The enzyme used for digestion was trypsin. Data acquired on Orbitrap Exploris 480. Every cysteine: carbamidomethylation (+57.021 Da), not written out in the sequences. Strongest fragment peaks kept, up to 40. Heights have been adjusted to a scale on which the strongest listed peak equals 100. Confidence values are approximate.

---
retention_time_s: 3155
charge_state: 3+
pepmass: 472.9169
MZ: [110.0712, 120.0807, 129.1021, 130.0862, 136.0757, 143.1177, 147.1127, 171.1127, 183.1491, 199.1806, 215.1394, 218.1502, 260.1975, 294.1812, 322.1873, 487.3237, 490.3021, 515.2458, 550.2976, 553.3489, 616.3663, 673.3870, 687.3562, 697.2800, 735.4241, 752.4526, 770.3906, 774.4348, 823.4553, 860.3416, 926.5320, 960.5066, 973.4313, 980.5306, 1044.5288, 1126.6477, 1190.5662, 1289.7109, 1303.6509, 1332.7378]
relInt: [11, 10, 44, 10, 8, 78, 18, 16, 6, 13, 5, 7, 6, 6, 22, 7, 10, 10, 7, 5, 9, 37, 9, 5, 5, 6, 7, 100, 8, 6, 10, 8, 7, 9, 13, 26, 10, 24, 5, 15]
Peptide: LIDDHTVEYIAK [confident]
Mods: none
Calculated monoisotopic mass: 1415.7296 Da
Matched intensity: 23%
Backbone bonds with an ion: 6 of 11
Precursor neutral mass: 1415.729 Da
Fragment assignments: 110.0712 is imm H, 129.1021 is y(1)-H2O, 130.0862 is y(1)-NH3, 136.0757 is imm Y, 147.1127 is y(1), 199.1806 is a(2), 218.1502 is y(2), 823.4553 is y(7), 960.5066 is y(8), 1190.5662 is y(10), 1303.6509 is y(11)